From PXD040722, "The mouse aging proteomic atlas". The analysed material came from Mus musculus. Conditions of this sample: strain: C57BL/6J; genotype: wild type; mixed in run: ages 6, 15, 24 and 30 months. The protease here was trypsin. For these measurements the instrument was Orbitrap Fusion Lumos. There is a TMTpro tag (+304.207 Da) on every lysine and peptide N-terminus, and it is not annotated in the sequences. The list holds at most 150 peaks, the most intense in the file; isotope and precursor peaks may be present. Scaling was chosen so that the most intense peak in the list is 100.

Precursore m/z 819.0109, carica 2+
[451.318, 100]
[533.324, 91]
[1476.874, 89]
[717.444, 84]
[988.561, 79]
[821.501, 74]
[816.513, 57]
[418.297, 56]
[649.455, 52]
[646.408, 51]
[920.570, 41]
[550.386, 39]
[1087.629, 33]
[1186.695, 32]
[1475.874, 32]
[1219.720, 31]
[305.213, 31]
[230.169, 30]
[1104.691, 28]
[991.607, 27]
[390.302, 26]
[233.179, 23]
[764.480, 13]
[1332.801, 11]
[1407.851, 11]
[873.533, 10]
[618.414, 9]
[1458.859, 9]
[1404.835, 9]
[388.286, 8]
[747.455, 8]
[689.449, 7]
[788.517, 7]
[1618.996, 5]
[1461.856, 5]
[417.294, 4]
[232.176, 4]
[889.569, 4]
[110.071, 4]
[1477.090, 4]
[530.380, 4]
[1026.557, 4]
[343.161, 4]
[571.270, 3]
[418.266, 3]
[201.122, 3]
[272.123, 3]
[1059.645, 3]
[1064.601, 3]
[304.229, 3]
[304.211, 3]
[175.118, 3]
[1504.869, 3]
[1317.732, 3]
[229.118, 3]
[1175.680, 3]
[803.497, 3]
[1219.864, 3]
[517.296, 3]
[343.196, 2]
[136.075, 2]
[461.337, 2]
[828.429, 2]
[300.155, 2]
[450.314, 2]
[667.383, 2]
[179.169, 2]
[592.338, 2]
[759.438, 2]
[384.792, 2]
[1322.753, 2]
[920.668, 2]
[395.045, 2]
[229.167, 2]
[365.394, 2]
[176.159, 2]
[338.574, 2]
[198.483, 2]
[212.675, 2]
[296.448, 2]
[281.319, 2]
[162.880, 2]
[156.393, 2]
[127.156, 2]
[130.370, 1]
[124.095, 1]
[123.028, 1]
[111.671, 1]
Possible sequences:
* IDLAVGDVVK | 0.99
Mods: only the fixed ones; Calculated mass: 1636.0057 Da; Explained intensity: 74%; Cleavages seen: 9 of 9; Protein match: Fermitin family homolog 3 (Fermt3, Q8K1B8); Location: 579-588; Protein's organism: Mus musculus
Assigned peaks: 451.32 y1, 533.32 b2, 717.44 b4, 988.56 b7, 821.50 y5, 816.51 b5, 418.30 b1, 649.46 y3, 646.41 b3, 920.57 y6, 550.39 y2, 1087.63 b8, 1186.70 b9, 1219.72 y9, 305.21 intact tag, 1104.69 y8, 991.61 y7, 390.30 a1, 764.48 y4, 873.53 b6, 618.41 a3, 747.46 y4-NH3, 689.45 a4, 788.52 a5, 343.16 internal AVGD, 201.12 internal DL-CO, 272.12 internal VGD, 229.12 internal DL, 803.50 y5-H2O, 300.16 internal DLA